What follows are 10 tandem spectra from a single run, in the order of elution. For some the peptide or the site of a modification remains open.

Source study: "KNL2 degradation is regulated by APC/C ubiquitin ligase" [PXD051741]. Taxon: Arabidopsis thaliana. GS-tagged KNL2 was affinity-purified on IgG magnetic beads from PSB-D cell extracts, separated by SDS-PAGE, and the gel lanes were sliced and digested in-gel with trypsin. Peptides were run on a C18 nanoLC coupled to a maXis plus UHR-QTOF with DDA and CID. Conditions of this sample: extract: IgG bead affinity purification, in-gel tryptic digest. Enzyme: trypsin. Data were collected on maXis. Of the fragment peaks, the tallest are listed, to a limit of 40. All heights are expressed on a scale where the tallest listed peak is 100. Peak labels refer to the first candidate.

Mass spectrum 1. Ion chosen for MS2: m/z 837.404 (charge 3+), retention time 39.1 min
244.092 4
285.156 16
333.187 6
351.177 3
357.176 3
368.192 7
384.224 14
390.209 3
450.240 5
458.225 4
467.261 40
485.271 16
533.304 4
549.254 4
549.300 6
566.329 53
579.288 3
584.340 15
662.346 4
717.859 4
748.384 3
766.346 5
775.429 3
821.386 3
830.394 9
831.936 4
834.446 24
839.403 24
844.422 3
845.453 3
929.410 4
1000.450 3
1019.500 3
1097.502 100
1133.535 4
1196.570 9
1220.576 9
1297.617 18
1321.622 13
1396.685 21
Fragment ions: none made
Sequence: no reliable match

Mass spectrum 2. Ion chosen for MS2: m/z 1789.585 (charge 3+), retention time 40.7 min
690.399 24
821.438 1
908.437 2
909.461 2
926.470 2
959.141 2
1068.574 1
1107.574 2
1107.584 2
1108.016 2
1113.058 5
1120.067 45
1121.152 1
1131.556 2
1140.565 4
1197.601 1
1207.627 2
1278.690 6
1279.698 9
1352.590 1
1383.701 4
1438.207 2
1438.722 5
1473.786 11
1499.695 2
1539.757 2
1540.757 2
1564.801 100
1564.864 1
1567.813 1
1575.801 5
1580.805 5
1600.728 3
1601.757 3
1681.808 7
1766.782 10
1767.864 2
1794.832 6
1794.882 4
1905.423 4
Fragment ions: none made
Sequence: unidentified

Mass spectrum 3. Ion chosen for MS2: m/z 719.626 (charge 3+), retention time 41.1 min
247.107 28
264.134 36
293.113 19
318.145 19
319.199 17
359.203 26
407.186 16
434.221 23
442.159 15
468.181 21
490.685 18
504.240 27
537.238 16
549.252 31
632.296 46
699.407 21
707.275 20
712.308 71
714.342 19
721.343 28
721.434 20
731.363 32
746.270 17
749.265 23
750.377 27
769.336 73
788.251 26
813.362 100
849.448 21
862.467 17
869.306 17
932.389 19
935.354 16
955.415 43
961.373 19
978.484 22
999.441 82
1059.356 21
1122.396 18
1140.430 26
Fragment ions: none made
Sequence: unknown

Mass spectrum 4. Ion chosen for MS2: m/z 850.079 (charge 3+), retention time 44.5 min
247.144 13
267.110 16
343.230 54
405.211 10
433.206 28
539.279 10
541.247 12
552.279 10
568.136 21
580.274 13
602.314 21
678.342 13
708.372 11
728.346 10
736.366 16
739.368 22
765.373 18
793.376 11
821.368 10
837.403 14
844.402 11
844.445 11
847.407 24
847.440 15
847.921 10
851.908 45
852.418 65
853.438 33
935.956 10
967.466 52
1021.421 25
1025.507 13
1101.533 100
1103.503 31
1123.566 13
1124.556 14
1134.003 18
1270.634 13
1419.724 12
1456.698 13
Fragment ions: 343.23 is y3, 602.31 is y6, 739.37 is y7, 844.40 is precursor-NH3+++, 935.96 is y17++, 1101.53 is y20++, 1103.50 is b20++
Sequence: SMKPSFDADNEFITLLHGSDPVK
Conf.: low, 60%

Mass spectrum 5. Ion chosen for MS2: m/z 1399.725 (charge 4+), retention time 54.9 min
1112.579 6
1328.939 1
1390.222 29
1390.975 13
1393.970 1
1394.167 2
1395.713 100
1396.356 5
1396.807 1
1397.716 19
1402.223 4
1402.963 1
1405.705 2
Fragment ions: none made
Sequence: unidentified

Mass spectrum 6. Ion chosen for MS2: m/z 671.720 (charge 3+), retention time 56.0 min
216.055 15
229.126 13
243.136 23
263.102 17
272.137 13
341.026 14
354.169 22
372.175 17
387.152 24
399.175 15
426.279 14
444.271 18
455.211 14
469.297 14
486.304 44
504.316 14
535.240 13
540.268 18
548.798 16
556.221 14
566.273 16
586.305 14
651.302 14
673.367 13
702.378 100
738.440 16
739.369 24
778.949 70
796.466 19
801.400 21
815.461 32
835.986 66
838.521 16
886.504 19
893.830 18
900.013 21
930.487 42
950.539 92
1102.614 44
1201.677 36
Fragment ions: 354.17 is internal ELE-H2O, 372.18 is internal ELE, 387.15 is internal QEE, 586.31 is b5, 778.95 is y13++, 900.01 is y15++, 950.54 is y16++, 1102.61 is y9, 1201.68 is y10
Sequence: ITELELLVSQLQEELKK
Conf.: fairly high, 90%
Monoisotopic mass: 2012.1405 Da | Backbone bonds with an ion: 6 of 16

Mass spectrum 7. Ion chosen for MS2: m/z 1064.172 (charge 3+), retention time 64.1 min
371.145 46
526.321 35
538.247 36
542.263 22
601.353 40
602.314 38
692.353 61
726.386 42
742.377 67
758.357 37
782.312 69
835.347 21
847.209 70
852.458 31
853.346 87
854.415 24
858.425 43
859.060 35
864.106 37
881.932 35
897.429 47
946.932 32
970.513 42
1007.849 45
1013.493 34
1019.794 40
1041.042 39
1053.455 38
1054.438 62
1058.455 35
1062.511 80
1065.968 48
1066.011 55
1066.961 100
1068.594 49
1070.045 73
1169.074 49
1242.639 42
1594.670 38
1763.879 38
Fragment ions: none made
Sequence: unidentified

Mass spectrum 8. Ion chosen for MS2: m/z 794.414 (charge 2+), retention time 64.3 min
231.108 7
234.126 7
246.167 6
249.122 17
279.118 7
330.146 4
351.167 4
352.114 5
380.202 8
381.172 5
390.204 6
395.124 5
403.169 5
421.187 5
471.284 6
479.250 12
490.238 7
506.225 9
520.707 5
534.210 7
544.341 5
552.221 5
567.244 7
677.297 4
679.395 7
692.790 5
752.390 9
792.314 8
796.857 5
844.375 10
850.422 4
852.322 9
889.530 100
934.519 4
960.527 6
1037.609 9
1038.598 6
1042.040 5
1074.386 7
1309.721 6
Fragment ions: none made
Sequence: unidentified

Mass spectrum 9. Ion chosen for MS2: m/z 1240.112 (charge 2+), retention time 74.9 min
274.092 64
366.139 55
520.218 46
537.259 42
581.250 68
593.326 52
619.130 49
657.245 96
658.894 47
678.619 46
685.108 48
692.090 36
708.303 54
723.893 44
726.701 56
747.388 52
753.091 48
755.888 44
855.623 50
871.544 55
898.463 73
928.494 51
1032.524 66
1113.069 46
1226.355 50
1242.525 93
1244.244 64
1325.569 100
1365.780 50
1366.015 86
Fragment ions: none made
Sequence: no reliable match

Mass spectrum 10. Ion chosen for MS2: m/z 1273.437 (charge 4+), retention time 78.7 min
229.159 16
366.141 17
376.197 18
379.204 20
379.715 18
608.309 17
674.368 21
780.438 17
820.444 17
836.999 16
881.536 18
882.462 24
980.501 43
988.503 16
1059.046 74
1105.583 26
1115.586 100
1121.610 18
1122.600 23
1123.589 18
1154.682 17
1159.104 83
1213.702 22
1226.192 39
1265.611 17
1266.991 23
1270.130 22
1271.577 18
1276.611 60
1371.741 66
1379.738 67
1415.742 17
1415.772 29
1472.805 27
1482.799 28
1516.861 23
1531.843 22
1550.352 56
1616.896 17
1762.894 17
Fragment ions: none made
Sequence: unassigned